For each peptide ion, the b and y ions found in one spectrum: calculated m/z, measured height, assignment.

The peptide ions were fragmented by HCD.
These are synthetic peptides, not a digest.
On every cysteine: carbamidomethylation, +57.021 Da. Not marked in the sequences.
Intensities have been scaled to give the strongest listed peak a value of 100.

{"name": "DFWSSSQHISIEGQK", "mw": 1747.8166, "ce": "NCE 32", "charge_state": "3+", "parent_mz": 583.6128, "masses": [147.1128, 263.1026, 275.1714, 332.1928, 449.1819, 456.2509, 461.2354, 563.7962, 607.3122, 650.8282, 661.3515, 709.3228, 743.8679, 774.4356, 817.4021, 911.4945, 1039.5531, 1213.6172], "heights": [100, 49, 10, 63, 15, 13, 14, 17, 50, 85, 44, 2, 80, 26, 18, 23, 6, 3], "ann": ["y1", "b2", "y2", "y3", "b3", "y8++", "y4", "y10++", "y11++", "y12++", "y6", "b12++", "y13++", "y7", "y14++", "y8", "y9", "y11"]}

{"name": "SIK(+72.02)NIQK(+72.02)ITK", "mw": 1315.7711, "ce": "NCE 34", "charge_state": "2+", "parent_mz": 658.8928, "masses": [147.1128, 201.1234, 248.1605, 361.2445, 401.2395, 515.2824, 558.8348, 561.3607, 615.3768, 628.3665, 689.4192, 756.4250, 802.5033, 916.5462, 956.5411, 1116.6624], "heights": [28, 28, 38, 20, 32, 10, 18, 41, 2, 6, 50, 15, 51, 100, 2, 89], "ann": ["y1", "b2", "y2", "y3", "b3", "b4", "y8++", "y4", "y9++", "b5", "y5", "b6", "y6", "y7", "b7", "y8"]}

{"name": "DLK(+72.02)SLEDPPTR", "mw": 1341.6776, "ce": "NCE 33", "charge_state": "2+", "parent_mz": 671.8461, "masses": [175.1190, 229.1183, 373.2194, 429.2344, 470.2722, 516.2664, 557.7906, 585.2991, 714.3417, 827.4258, 914.4578, 1114.5739], "heights": [11, 5, 3, 19, 100, 3, 2, 3, 7, 11, 34, 6], "ann": ["y1", "b2", "y3", "b3", "y4", "b4", "y9++", "y5", "y6", "y7", "y8", "y9"]}

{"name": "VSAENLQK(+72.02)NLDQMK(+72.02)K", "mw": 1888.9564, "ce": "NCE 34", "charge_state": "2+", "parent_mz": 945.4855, "masses": [147.1128, 187.1077, 347.2289, 387.1874, 478.2694, 501.2303, 585.3117, 606.3279, 614.3144, 721.3549, 834.4390, 948.4819, 1148.5980, 1276.6566, 1389.7406], "heights": [33, 19, 89, 15, 41, 21, 24, 42, 16, 85, 34, 94, 100, 61, 35], "ann": ["y1", "b2", "y2", "b4", "y3", "b5", "b10++", "y4", "b6", "y5", "y6", "y7", "y8", "y9", "y10"]}

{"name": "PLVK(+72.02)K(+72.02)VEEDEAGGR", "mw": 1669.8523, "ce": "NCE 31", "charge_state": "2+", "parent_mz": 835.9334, "masses": [175.1190, 211.1441, 232.1404, 289.1619, 310.2125, 360.1990, 489.2416, 510.3286, 581.2728, 604.2686, 681.3308, 710.4447, 720.3668, 730.8650, 733.3111, 809.5131, 862.3537, 938.5557, 961.4221, 1067.5983, 1161.5382, 1182.6252, 1311.6678, 1361.6543, 1382.7050, 1460.7228, 1573.8068], "heights": [8, 100, 6, 10, 31, 15, 20, 35, 2, 15, 21, 18, 1, 5, 20, 12, 50, 4, 79, 1, 73, 3, 2, 50, 1, 26, 3], "ann": ["y1", "b2", "y2", "y3", "b3", "y4", "y5", "b4", "y10++", "y6", "y11++", "b5", "b12++", "y12++", "y7", "b6", "y8", "b7", "y9", "b8", "y10", "b9", "b10", "y11", "b11", "y12", "y13"]}

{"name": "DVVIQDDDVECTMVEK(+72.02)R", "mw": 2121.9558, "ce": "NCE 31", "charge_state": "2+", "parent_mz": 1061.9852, "masses": [175.1190, 215.1026, 314.1711, 375.2350, 427.2551, 504.2776, 555.3137, 603.3461, 670.3406, 734.3865, 784.8320, 785.3676, 835.4342, 900.3945, 995.4648, 999.4630, 1124.5074, 1128.5055, 1389.5839], "heights": [22, 63, 100, 22, 19, 35, 3, 19, 2, 12, 1, 3, 15, 2, 1, 2, 1, 1, 1], "ann": ["y1", "b2", "b3", "y2", "b4", "y3", "b5", "y4", "b6", "y5", "y12++", "b7", "y6", "b8", "y7", "b9", "y8", "b10", "b12"]}

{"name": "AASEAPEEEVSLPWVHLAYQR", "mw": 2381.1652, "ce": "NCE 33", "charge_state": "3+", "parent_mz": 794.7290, "masses": [143.0815, 175.1190, 230.1135, 303.1775, 359.1561, 394.2141, 430.1932, 443.7483, 466.2408, 536.7880, 537.2780, 585.3143, 641.8564, 650.3621, 685.3724, 734.9066, 787.4210, 799.4279, 863.9492, 886.4894, 923.4545, 928.4705, 976.9969, 1012.5154, 1072.5687, 1120.5527, 1169.6215, 1282.7054, 1369.7375, 1468.8059, 1597.8485, 1726.8911], "heights": [12, 12, 7, 3, 14, 3, 5, 2, 8, 2, 12, 23, 4, 12, 4, 3, 26, 2, 4, 10, 3, 3, 11, 3, 8, 2, 100, 10, 23, 5, 2, 2], "ann": ["b2", "y1", "b3", "y2", "b4", "y6++", "b5", "y7++", "y3", "y8++", "y4", "y9++", "y10++", "y5", "y11++", "y12++", "y6", "y13++", "y14++", "y7", "b17++", "y15++", "y16++", "y17++", "y8", "y19++", "y9", "y10", "y11", "y12", "y13", "y14"]}

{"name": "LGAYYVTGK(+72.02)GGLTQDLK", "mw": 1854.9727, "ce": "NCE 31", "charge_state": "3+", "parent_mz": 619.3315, "masses": [147.1128, 171.1128, 242.1499, 260.1969, 302.6687, 375.2238, 405.2133, 503.2824, 568.2766, 604.3301, 667.3450, 717.4141, 741.3854, 774.4356, 831.4570, 843.4409, 871.9516, 1025.5303, 1031.5731, 1088.5946, 1139.5731, 1189.6423, 1288.7107], "heights": [80, 45, 24, 14, 2, 16, 20, 20, 18, 33, 18, 13, 22, 32, 100, 16, 7, 5, 11, 15, 1, 11, 4], "ann": ["y1", "b2", "b3", "y2", "y5++", "y3", "b4", "y4", "b5", "y5", "b6", "y6", "b14++", "y7", "y8", "y15++", "y16++", "b9", "y9", "y10", "b11", "y11", "y12"]}

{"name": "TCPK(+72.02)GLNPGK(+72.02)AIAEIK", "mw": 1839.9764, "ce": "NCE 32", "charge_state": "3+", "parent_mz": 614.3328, "masses": [147.1128, 260.1969, 308.6416, 422.7606, 460.2766, 499.7977, 556.8192, 573.3607, 613.3611, 644.3978, 790.4564, 844.5139, 901.5353, 998.5881, 1282.7366], "heights": [100, 51, 1, 2, 34, 68, 2, 23, 1, 59, 3, 20, 26, 28, 1], "ann": ["y1", "y2", "b5++", "y7++", "y4", "y9++", "y10++", "y5", "y11++", "y6", "y14++", "y7", "y8", "y9", "y12"]}

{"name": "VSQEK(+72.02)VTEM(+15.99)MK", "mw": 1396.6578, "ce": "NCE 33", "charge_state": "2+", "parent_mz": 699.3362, "masses": [147.1128, 187.1077, 278.1533, 315.1663, 425.1887, 444.2089, 554.2313, 606.2859, 655.2789, 754.3474, 954.4634, 1083.5061, 1298.5967], "heights": [45, 20, 15, 10, 32, 18, 25, 7, 100, 89, 57, 48, 8], "ann": ["y1", "b2", "y2", "b3", "y3", "b4", "y4", "y9++", "y5", "y6", "y7", "y8", "y10"]}

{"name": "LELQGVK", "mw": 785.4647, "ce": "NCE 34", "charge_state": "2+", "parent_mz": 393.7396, "masses": [147.1128, 243.1339, 246.1812, 303.2027, 431.2613, 544.3453, 673.3879], "heights": [62, 38, 15, 67, 25, 94, 100], "ann": ["y1", "b2", "y2", "y3", "y4", "y5", "y6"]}

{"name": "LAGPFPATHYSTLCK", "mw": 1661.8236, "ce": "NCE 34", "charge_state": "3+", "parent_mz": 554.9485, "masses": [147.1128, 185.1284, 242.1499, 307.1435, 420.2275, 454.7184, 505.2422, 521.2752, 540.7607, 589.2872, 608.3073, 662.8214, 711.3477, 739.8585, 771.3705, 775.3770, 908.4294, 1009.4772, 1080.5143, 1177.5670, 1243.6106, 1324.6354], "heights": [16, 34, 8, 29, 5, 5, 13, 5, 6, 100, 19, 17, 5, 12, 23, 5, 20, 15, 15, 62, 2, 8], "ann": ["y1", "b2", "b3", "y2", "y3", "y7++", "y8++", "y4", "y9++", "y10++", "y5", "y11++", "y12++", "y13++", "y6", "y14++", "y7", "y8", "y9", "y10", "b12", "y11"]}

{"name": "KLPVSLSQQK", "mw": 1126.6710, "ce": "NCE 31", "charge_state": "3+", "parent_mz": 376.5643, "masses": [138.0893, 147.1128, 242.1863, 245.6346, 263.1734, 275.1714, 302.1767, 339.2391, 403.2299, 427.2607, 438.3075, 443.7533, 490.2620, 500.2953, 525.3395, 603.3461, 638.4236, 690.3781], "heights": [1, 37, 8, 6, 14, 12, 8, 8, 9, 1, 16, 2, 100, 1, 28, 19, 2, 14], "ann": ["y2++", "y1", "b2", "y4++", "b5++", "y2", "y5++", "b3", "y3", "b8++", "b4", "y8++", "y4", "y9++", "b5", "y5", "b6", "y6"]}